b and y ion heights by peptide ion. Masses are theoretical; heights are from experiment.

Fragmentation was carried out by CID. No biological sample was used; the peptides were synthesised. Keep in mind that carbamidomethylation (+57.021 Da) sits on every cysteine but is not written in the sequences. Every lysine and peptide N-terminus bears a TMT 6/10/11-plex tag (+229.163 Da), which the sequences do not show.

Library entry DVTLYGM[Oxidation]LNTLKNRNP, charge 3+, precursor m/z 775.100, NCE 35
658.397;999 b4

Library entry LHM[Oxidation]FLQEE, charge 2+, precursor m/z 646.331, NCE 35
508.283;999 b6^2
572.805;909 b7^2
887.501;480 b5
387.712;290 b4^2
444.254;240 b5^2
627.349;240 b3
1015.560;200 b6
774.417;170 b4
480.313;130 b2
405.162;90 y3
518.246;90 y4
665.314;60 y5
343.254;50 b1
812.349;50 y6
277.103;40 y2
949.408;30 y7
475.208;10 y7^2

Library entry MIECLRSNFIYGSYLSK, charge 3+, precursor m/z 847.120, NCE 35
826.487;999 y5
463.308;833 y2
576.392;638 y3
883.509;638 y6
1046.572;638 y7
1090.075;638 y16^2
739.455;500 y4
376.276;472 y1
982.484;472 b14^2
900.952;444 b13^2
1039.026;444 b15^2
603.337;389 b3
1033.533;333 y15^2
1082.542;333 b16^2
747.394;305 b10^2
969.011;305 y14^2
361.211;250 b1
690.852;250 b9^2
857.436;250 b12^2
828.926;222 b11^2
474.295;194 b2
763.368;166 b4
832.454;139 y12^2
876.452;139 b5
1159.656;139 y8
516.780;111 b6^2
888.996;111 y13^2
1306.724;111 y9
560.296;83 b7^2
710.887;83 y10^2
1119.585;83 b7
1493.781;55 b10
1507.799;55 y11
523.790;28 y7^2
1032.553;28 b6
1233.628;28 b8
1380.697;28 b9

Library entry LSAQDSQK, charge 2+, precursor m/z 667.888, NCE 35
591.366;999 y3
744.409;909 b5
992.521;350 y7
629.382;190 b4
343.254;180 b1
376.276;170 y1
706.393;140 y4
905.489;140 y6
834.452;120 y5
430.286;110 b2
501.323;100 b3
959.500;80 b7
831.441;70 b6
504.334;60 y2

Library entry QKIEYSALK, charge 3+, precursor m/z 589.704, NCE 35
479.310;999 b4^2
639.877;350 b7^2
560.397;340 y3
810.492;290 y5
604.358;270 b6^2
647.429;240 y4
489.360;210 y2
376.276;190 y1
414.789;180 b3^2
696.419;180 b8^2
358.229;160 b1
705.442;110 y8^2
939.535;90 y6
1052.619;50 y7
957.613;20 b4
828.571;10 b3